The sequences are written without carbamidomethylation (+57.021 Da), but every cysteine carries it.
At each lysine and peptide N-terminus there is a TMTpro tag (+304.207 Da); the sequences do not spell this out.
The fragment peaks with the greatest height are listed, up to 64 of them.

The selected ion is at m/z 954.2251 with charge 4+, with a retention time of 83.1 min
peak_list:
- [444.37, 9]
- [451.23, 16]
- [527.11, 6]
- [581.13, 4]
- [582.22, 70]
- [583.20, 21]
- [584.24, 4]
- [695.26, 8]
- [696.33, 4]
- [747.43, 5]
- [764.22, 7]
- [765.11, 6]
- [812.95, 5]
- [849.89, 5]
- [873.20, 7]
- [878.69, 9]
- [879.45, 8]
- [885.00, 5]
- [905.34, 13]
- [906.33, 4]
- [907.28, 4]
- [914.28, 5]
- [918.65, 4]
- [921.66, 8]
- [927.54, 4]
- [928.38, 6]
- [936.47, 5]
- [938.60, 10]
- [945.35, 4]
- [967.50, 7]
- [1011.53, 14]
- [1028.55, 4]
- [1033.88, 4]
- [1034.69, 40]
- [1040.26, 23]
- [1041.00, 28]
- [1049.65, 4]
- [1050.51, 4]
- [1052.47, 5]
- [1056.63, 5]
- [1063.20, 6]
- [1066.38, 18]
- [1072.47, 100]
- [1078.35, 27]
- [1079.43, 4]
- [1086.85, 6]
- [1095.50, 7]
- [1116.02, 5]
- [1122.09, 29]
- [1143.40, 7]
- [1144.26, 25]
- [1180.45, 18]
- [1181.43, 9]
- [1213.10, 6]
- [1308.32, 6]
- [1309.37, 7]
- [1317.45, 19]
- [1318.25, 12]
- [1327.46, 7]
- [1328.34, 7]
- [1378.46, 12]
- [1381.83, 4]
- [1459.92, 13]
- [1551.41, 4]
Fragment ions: y1 = 451.23, y2 = 582.22, y3 = 695.26, y13++ = 885.00, y14++ = 928.38, y16++ = 1066.38, y21++ = 1317.45, y21+++ = 878.69, b5 = 905.34, b6 = 1052.47, b7 = 1180.45, y2 iso1 = 583.20, y3 iso1 = 696.33, b5 iso1 = 906.33, b7 iso1 = 1181.43
Possible identities:
1. CPETLFQPSFIGM[+15.9949]ESAGIHETTYNSIMK at M+1 (likely)
Observed mass: 3812.871 Da (M+1 peak)

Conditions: Sampled organism(s): Homo sapiens. The enzyme used for digestion was trypsin. Run on Orbitrap Fusion Lumos, fragmented with CID. Expect fragment mass errors of up to 0.5 m/z.